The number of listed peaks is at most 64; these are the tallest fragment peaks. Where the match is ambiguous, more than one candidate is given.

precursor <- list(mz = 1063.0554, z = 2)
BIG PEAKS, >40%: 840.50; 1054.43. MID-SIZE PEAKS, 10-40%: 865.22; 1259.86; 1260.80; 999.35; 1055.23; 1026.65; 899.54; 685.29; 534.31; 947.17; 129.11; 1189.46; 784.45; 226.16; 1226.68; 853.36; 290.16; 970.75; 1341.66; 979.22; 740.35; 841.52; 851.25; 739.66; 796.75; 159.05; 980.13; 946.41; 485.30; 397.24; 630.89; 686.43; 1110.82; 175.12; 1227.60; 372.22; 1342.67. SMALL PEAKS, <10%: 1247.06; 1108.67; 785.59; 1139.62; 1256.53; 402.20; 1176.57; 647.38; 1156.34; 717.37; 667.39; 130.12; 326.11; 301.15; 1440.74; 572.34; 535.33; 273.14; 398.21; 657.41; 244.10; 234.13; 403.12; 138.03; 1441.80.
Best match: KGADLSLVDSLGHNALHYSK (99%)
Chemical formula: C93H149N27O30; Theoretical neutral mass: 2124.0964 Da; Explained intensity: 45%; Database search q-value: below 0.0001; Protein match: Ankycorbin (Rai14, Q9EP71); Protein positions: 207-226; Species: Mus musculus; Observed mass: 2124.096 Da; Order not shown by the fragments: A3-D4, G12-A15, S19-K20
Fragment assignments: precursor-18(2+) at 1054.43, b(17)(2+) at 865.22, y(19)(2+) at 999.35, y(9) at 1026.65, b(9) at 899.54, b(7) at 685.29, y(4) at 534.31, y(1)-18 at 129.11, b(8) at 784.45, y(11) at 1226.68, y(18)(2+) at 970.75, y(12) at 1341.66, b(5) at 485.30, y(3) at 397.24, b(7) iso1 at 686.43, y(11) iso1 at 1227.60, b(4) at 372.22, y(12) iso1 at 1342.67, b(8) iso1 at 785.59, y(10) at 1139.62, y(5) at 647.38, b(7)-18 at 667.39, y(13) at 1440.74, b(6) at 572.34, y(4) iso1 at 535.33, a(7) at 657.41, y(2) at 234.13, y(13) iso1 at 1441.80

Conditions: The sample analysed here came from Mus musculus. The sample: strain: TX1072 female embryonic stem cell line or derived clone; material: embryonic stem cell nuclear extract; extract: anti-FLAG immunoprecipitation, on-bead digest. Enzyme used for proteolysis: trypsin. The peptide ions were fragmented by HCD; the mass spectrometer was Orbitrap Fusion. The fragment scans are low resolution (about ±0.5 m/z).